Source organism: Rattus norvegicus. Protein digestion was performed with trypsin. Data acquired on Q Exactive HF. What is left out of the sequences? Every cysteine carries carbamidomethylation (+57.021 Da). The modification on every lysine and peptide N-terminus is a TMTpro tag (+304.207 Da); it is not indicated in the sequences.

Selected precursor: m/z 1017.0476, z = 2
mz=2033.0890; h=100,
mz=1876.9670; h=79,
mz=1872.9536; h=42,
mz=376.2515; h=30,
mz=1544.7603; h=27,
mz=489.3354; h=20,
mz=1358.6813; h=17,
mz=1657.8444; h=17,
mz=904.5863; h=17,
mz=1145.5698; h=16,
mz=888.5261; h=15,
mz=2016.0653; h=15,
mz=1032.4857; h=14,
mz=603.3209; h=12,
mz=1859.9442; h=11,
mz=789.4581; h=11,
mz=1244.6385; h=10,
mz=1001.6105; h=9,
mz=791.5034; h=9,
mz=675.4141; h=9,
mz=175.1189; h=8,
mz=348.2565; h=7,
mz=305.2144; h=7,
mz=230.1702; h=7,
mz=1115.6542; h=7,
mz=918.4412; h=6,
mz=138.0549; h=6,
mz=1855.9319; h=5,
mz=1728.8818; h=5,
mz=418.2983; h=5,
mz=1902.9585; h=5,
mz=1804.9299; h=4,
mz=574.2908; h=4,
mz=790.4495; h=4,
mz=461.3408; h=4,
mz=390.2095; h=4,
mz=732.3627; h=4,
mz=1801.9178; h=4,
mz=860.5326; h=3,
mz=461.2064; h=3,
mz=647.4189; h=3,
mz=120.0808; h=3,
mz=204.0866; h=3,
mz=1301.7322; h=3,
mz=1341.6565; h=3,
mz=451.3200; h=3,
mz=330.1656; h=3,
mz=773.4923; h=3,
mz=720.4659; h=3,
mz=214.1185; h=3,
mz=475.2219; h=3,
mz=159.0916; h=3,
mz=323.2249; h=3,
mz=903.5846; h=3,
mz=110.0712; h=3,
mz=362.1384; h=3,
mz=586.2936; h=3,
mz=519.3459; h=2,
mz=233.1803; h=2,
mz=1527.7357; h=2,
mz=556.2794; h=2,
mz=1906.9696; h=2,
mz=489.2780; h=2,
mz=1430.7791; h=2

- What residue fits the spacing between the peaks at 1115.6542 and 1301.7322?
  Observed 186.0780, residue mass 186.0793, matched to tryptophan (W).

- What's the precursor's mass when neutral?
  It comes to 2032.081 Da, via (m/z − 1.00728) × 2.

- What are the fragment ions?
  y1 +R (175.1189) | y3 +SQ (390.2095) | y4 +V (489.2780) | y5 +N (603.3209) | y6 +E (732.3627) | y7 +W (918.4412) | y8 +N (1032.4857) | y9 +I (1145.5698) | y10 +V (1244.6385) | y11 +N (1358.6813) | y12 +W (1544.7603) | y13 +I (1657.8444) | b1 +A (376.2515) | b2 +I (489.3354) | b3 +W (675.4141) | b4 +N (789.4581) | b5 +V (888.5261) | b6 +I (1001.6105) | b7 +N (1115.6542) | b8 +W (1301.7322) | b9 +E (1430.7791) | y5-NH3 (586.2936) | y11-NH3 (1341.6565) | y12-NH3 (1527.7357) | a1 (348.2565) | a2 (461.3408) | a3 (647.4189) | a5 (860.5326) | prec (2033.0890) | int. NV (214.1185) | Imm-W (159.0916) | cleaved tag (305.2144)

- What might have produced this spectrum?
  AIWNVINWENVSQR
Estimated probability: 0.99

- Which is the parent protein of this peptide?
  Superoxide dismutase [Mn], mitochondrial (Sod2, P07895), residues 203 to 216.

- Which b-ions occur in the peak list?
  b1, b2, b3, b4, b5, b6, b7, b8 and b9.

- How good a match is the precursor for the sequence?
  The m/z should be 1017.0480 in theory, so the error is -0.4 ppm.

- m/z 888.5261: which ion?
  m/z 888.5261, ion b5, the first 5 residues (AIWNV), charge 1+.